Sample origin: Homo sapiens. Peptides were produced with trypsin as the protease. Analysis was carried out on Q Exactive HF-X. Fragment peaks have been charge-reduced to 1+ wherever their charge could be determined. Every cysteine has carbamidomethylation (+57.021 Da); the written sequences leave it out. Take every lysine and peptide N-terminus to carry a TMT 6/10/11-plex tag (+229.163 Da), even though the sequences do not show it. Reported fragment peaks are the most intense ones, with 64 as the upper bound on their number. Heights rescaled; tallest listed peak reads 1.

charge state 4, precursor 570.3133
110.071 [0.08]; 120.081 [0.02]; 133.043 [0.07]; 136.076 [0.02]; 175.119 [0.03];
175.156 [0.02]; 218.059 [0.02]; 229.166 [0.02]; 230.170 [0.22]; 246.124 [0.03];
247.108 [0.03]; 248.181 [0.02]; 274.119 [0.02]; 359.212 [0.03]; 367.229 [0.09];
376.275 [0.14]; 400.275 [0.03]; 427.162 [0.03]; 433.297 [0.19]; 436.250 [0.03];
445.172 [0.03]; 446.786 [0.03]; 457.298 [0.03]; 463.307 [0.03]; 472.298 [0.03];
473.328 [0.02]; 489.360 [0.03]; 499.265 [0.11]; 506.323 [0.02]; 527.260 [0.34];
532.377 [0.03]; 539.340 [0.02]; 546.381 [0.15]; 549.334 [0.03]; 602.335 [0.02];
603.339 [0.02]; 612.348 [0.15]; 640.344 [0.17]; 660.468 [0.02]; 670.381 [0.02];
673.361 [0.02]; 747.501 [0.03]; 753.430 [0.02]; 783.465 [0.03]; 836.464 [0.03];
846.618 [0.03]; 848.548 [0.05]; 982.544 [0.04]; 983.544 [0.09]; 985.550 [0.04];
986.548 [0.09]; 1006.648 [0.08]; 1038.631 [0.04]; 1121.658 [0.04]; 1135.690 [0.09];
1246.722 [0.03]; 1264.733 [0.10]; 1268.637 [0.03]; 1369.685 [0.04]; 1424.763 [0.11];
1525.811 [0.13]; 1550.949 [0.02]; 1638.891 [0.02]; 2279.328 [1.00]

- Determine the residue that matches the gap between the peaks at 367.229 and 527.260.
  The residue mass of cysteine (C) with carbamidomethylation is 160.031, which matches the gap of 160.031.

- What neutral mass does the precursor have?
  2277.224 Da [(m/z − 1.00728) × 4].

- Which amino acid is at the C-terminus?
  Lysine (K).

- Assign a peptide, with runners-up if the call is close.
  HCLLTCEECKIK [0.99]

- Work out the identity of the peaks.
  110.071 = immonium H | 133.043 = immonium C(cam) | 230.170 = cleaved tag | 367.229 = b1 | 376.275 = y1 | 489.360 = y2 | 499.265 = a2 | 527.260 = b2 | 612.348 = a3 | 640.344 = b3 | 753.430 = b4 | 836.464 = b5-H2O | 846.618 = y3 | 1006.648 = y4 | 1135.690 = y5 | 1246.722 = y6-H2O | 1264.733 = y6 | 1424.763 = y7 | 1525.811 = y8 | 1638.891 = y9